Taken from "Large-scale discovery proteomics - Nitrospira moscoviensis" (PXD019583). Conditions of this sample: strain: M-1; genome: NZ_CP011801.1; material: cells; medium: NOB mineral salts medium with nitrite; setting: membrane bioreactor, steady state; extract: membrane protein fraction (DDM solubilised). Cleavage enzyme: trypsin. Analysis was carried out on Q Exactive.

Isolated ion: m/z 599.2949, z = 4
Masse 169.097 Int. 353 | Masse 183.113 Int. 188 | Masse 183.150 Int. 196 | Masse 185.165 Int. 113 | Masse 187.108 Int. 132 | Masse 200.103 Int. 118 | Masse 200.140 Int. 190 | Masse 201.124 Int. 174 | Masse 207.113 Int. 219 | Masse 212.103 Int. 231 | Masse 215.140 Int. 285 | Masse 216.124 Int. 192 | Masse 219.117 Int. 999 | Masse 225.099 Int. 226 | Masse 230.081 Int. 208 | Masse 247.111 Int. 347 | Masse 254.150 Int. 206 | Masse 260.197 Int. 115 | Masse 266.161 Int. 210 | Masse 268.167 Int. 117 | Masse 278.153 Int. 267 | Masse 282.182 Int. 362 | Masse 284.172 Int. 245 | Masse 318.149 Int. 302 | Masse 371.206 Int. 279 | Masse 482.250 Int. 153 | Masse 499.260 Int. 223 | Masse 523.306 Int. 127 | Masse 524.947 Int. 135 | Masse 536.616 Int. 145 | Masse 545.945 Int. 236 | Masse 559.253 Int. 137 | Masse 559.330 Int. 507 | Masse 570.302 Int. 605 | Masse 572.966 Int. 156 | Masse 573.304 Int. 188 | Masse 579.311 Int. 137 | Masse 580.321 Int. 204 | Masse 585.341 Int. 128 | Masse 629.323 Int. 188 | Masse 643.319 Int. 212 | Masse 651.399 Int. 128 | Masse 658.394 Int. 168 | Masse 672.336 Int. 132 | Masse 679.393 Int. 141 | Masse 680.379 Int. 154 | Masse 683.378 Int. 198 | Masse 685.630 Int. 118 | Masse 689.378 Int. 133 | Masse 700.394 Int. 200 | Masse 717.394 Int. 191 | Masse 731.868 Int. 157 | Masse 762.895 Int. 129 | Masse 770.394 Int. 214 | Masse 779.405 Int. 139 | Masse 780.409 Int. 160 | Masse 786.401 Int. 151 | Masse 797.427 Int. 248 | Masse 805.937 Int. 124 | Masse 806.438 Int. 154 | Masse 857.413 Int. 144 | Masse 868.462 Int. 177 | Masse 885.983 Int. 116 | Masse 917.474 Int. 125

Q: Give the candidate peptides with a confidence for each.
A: M[Oxidation]VAYM[Oxidation]NITDRADLANLAQSHK
Assignment confidence: very strong, 99%

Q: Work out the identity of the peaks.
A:
ion	m/z
y(2) +HK	284.172
y(3) +S	371.206
y(4) +Q	499.260
y(5) +A	570.302
y(6) +L	683.378
y(7) +N	797.427
y(8) +A	868.462
y(14)++	770.394
b(2) +M[Oxidation]V	247.111
b(3) +A	318.149
y(2)-H2O	266.161
y(7)-H2O	779.405
y(7)-NH3	780.409
b(2)-CH4SO	183.113
b(3)-CH4SO	254.150
a(2)	219.117